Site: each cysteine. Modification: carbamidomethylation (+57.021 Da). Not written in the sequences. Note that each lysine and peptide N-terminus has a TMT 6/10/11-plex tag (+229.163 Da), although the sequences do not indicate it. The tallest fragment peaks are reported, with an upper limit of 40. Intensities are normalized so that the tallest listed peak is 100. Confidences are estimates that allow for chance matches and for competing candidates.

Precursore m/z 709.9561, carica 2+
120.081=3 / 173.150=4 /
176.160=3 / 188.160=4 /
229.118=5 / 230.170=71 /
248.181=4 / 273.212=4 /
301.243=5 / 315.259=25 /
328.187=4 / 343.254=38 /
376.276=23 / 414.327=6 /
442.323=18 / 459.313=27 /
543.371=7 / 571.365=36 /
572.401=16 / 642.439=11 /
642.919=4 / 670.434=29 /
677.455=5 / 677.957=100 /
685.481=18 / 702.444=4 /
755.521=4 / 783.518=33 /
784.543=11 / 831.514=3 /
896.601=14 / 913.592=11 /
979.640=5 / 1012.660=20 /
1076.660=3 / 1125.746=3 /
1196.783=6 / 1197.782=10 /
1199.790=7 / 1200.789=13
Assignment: IVEVLLM[+15.9949]K
Certainty: 99%
Matched intensity: 84% | Cleavages seen: 7 of 7 | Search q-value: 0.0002 | Observed mass: 1417.898 Da | Order not shown by the fragments: none
Interpreted peaks: cleaved tag at 230.170 | a1 at 315.259 | int. VEV at 328.187 | b1 at 343.254 | y1 at 376.276 | a2 at 414.327 | b2 at 442.323 | y2-CH4SO at 459.313 | a3 at 543.371 | b3 at 571.365 | y3-CH4SO at 572.401 | a4 at 642.439 | b4 at 670.434 | p-CH4SO++ at 677.957 | y4-CH4SO at 685.481 | a5 at 755.521 | b5 at 783.518 | y5-NH3 at 831.514 | b6 at 896.601 | y6-CH4SO at 913.592 | b7-CH4SO at 979.640 | y7-CH4SO at 1012.660 | y7 at 1076.660

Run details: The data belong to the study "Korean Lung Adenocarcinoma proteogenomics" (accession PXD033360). Taxonomy: Homo sapiens. Recorded for this sample: material: lung tissue; clinical group: never-smoker lung adenocarcinoma without EGFR or ALK alteration; extract: tryptic peptides, high-pH reversed-phase fraction, global proteome; fraction: 4. The proteins were cleaved with trypsin. Mass spectrometer Q Exactive, fragmentation HCD.